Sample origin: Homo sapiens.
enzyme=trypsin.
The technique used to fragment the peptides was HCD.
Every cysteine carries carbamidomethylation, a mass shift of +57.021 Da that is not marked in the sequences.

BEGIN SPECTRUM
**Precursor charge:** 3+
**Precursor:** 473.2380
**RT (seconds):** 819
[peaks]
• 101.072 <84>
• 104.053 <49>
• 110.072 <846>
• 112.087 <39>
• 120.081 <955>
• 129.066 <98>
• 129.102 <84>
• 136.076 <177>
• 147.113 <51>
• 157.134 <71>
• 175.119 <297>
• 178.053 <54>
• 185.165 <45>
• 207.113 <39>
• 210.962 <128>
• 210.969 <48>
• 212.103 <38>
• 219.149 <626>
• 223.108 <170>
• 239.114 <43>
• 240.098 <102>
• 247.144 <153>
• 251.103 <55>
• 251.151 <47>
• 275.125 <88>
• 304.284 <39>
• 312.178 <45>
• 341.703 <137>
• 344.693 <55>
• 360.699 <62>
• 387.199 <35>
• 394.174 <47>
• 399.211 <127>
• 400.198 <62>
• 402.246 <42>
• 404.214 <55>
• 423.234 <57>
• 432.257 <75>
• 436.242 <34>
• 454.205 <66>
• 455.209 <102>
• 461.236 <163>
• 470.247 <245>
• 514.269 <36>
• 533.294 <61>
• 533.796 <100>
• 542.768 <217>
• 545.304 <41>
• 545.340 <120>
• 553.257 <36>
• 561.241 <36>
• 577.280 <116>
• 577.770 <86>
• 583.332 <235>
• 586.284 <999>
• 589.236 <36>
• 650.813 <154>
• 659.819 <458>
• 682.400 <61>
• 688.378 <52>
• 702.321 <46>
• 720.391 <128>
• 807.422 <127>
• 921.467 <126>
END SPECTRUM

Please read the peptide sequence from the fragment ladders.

The precursor's neutral mass is 1416.692 Da, given m/z 473.2380 and charge 3+.

y series read C-terminus first; origin at water plus a proton (19.018):
y1 175.119: +156.101 = R
y2 312.178: +137.059 = H
y3 399.211: +87.033 = S
y4 470.247: +71.036 = A
y5 583.332: +113.085 = L/I
y6 720.391: +137.059 = H
y7 807.422: +87.031 = S
y8 921.467: +114.045 = N
From the final y ion to the full peptide (MH+): 496.23 = a gap (residues unknown)

Reading, N- to C-terminus: [496.23 Da]NSHLASHR (unresolved stretches are given as masses). L is written for L/I.

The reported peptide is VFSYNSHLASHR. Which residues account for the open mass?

VFSY weighs 496.232, for the gap of 496.23.
The whole peptide comes to 1416.690 Da, against 1416.692 measured.

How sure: 99%
Ion assignments:
| m/z | ion |
|---|---|
| 110.072 | immonium H |
| 112.087 | immonium R-NH3 |
| 120.081 | immonium F |
| 136.076 | immonium Y |
| 175.119 | y1+ |
| 219.149 | a2+ |
| 223.108 | internal SY-CO |
| 247.144 | b2+ |
| 251.103 | internal SY |
| 251.151 | internal HL |
| 312.178 | y2+ |
| 360.699 | y6++ |
| 399.211 | y3+ |
| 404.214 | y7++ |
| 461.236 | y8++ |
| 470.247 | y4+ |
| 542.768 | y9++ |
| 577.280 | y10-H2O++ |
| 577.770 | y10-NH3++ |
| 583.332 | y5+ |
| 586.284 | y10++ |
| 650.813 | y11-H2O++ |
| 659.819 | y11++ |
| 720.391 | y6+ |
| 807.422 | y7+ |
| 921.467 | y8+ |